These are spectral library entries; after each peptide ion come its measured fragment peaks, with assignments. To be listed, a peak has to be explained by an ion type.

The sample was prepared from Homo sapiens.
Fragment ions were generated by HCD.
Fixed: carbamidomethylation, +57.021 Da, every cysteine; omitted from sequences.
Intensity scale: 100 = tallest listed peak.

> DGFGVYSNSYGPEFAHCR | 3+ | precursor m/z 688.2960
102.055	3	E immonium
110.072	7	H immonium
120.081	100	F immonium
127.087	2	internal GP-CO
129.102	20	internal GV-CO
136.076	69	Y immonium
155.082	2	internal GP
157.098	2	internal GV
173.056	5	b2+
174.088	2	internal SN-CO
175.120	10	y1+
177.103	5	internal GF-CO
184.072	2	internal SN-H2O
199.109	3	internal PE-CO
202.083	12	internal SN
205.097	9	internal GF
223.108	9	internal YS-CO
227.103	10	internal PE
233.093	2	internal YS-H2O
251.103	8	internal YS
262.121	3	internal GFG
271.103	6	internal SNS-H2O
284.125	2	internal GPE
289.115	5	internal SNS
292.128	4	a3+
302.112	4	b3-H2O+
320.126	12	b3+
320.161	3	internal GVY
335.150	11	y2+
347.135	4	internal YSN-H2O
349.153	2	a4+
359.136	4	b4-H2O+
365.147	5	internal YSN
374.169	6	internal PEF
377.146	15	b4+
452.181	3	internal YSNS
455.186	3	y3-NH3+
458.709	6	y7++
472.210	14	y3+
487.221	8	y8++
543.246	13	y4+
568.753	4	y9++
690.314	16	y5+
819.361	6	y6+
916.410	22	y7+
956.398	3	y8-NH3+
973.432	43	y8+
1136.498	13	y9+
1223.528	7	y10+
1337.582	2	y11+
Confidence: very high, 99%

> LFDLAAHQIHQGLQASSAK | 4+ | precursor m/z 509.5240
110.072	13	H immonium
120.081	72	F immonium
129.103	17	y1-H2O+
130.086	12	y1-NH3+
147.113	21	y1+
201.124	59	y2-NH3+
218.150	4	y2+
229.119	19	internal DL
233.165	100	a2+
235.108	5	internal FD-CO
261.160	20	b2+
263.103	9	internal FD
266.124	6	internal HQ
300.156	15	internal DLA
305.182	5	y3+
371.191	3	internal DLAA
376.187	12	b3+
379.208	2	internal HQI
392.217	9	y4+
447.221	2	internal FDLA
463.252	17	y5+
553.973	2	y16+++
554.303	2	y16+++ M+1
574.288	8	y6-NH3+
591.313	12	y6+
634.350	2	y12++
641.340	9	y18+++
702.869	11	y13++
738.386	8	y14++
738.889	9	y14++ M+1
761.416	20	y8+
773.910	12	y15++
774.409	14	y15++ M+1
872.454	7	y9-NH3+
889.477	10	y9+
1026.535	5	y10+
Confidence: very high, 99%

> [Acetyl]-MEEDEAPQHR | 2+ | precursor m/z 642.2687
110.071	5	H immonium
146.063	33	a1+
158.092	5	y1-NH3+
174.058	30	b1+
175.119	32	y1+
201.087	3	internal EA
217.082	4	internal ED-CO
226.118	4	internal PQ
227.066	4	internal ED-H2O
231.097	10	internal EE-CO
241.082	17	internal EE-H2O
245.076	19	internal ED
259.092	19	internal EE
295.151	7	y2-NH3+
303.100	24	b2+
304.667	2	y5++
312.178	19	y2+
316.114	4	internal DEA
356.108	26	internal EED-H2O
360.182	5	y6-H2O++
363.177	3	internal PQH
374.119	23	internal EED
432.141	6	b3+
440.236	8	y3+
482.216	4	y8-H2O++
491.224	3	y8++
503.160	3	internal EEDE
519.278	2	y4-H2O+
520.261	13	y4-NH3+
537.288	100	y4+
546.737	3	y9-H2O++
547.169	5	b4+
555.743	2	y9++
591.298	4	y5-NH3+
608.325	49	y5+
719.360	9	y6-H2O+
720.345	2	y6-NH3+
737.368	37	y6+
835.363	2	y7-NH3+
852.394	41	y7+
963.426	6	y8-H2O+
981.437	26	y8+
1092.467	9	y9-H2O+
1093.452	3	y9-NH3+
1110.480	18	y9+
Confidence: very high, 99%

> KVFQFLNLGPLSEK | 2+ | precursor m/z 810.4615
120.081	47	F immonium
129.103	100	y1-H2O+
130.086	22	y1-NH3+
147.113	34	y1+
155.082	4	internal GP
173.128	4	internal LS-CO
183.113	5	internal LS-H2O
200.139	3	internal LN-CO
201.123	5	internal LS
210.161	4	b2-H2O+
211.145	4	b2-NH3+
219.149	16	internal VF-CO
228.135	7	internal LN
228.171	15	b2+
247.146	12	internal VF
258.145	5	y2-H2O+
268.167	4	internal LGP
276.132	32	internal FQ
347.242	5	a3+
363.187	34	y3+
375.203	21	internal VFQ
423.204	14	internal FQF
488.285	5	internal FLNL
503.293	6	b4+
522.274	14	internal VFQF
573.326	31	y5+
612.336	8	y6-H2O+
630.346	74	y6+
633.337	14	b5-NH3+
650.357	5	b5+
743.431	22	y7+
763.447	15	b6+
801.952	8	p-NH3++
857.469	50	y8+
970.555	38	y9+
990.581	23	b8+
1047.589	14	b9+
1117.622	36	y10+
1245.706	36	y11+
1257.755	6	b11+
1392.757	46	y12+
1491.817	15	y13+
Confidence: very high, 99%